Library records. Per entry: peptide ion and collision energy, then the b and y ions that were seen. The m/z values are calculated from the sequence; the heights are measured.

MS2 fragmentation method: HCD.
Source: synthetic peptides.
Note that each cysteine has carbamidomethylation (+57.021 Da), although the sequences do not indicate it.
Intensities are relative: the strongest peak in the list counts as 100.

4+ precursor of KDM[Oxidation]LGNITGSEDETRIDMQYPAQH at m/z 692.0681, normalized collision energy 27
156.0768	100	y1
226.6162	13	y4++
284.1353	9	y2
355.1725	7	y3
394.7022	7	b7++
445.2260	21	b8++
452.2252	96	y4
504.2487	4	b4
561.2701	5	b5
615.2885	21	y5
626.2759	6	y16+++
659.9584	9	y17+++
675.3130	35	b6
680.3273	19	y11++
743.3471	6	y6
744.8486	11	y12++
788.3971	27	b7
802.3621	31	y13++
866.8834	17	y14++
889.4448	9	b8
910.3994	14	y15++
938.9102	62	y16++
946.4387	17	b17++
989.4146	25	y8
989.4340	25	y17++
1075.9883	23	b19++
1157.5199	5	b20++

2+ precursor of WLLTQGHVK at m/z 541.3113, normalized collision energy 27
147.1128	6	y1
246.1812	3	y2
300.1707	43	b2
383.2401	2	y3
391.7296	6	y7++
413.2547	5	b3
440.2616	5	y4
448.2716	3	y8++
514.3024	2	b4
568.3202	7	y5
669.3679	34	y6
782.4519	100	y7
836.4413	2	b7
895.5359	17	y8
935.5098	2	b8

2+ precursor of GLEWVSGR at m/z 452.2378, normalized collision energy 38
171.1128	52	b2
175.1190	32	y1
232.1404	9	y2
300.1554	7	b3
319.1725	80	y3
418.2408	100	y4
604.3202	91	y5
733.3628	55	y6

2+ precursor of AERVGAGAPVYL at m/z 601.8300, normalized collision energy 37
132.1019	9	y1
201.0870	1	b2
295.1652	57	y2
321.1719	2	b7++
356.6905	10	b8++
357.1881	9	b3
394.2336	1	y3
405.2169	15	b9++
454.7511	1	b10++
456.2565	1	b4
491.2864	5	y4
513.2780	2	b5
536.2827	1	b11++
584.3151	4	b6
641.3365	18	b7
712.3737	100	b8
809.4265	7	b9
846.4720	1	y9
908.4948	61	b10
1002.5731	1	y10
1071.5582	5	b11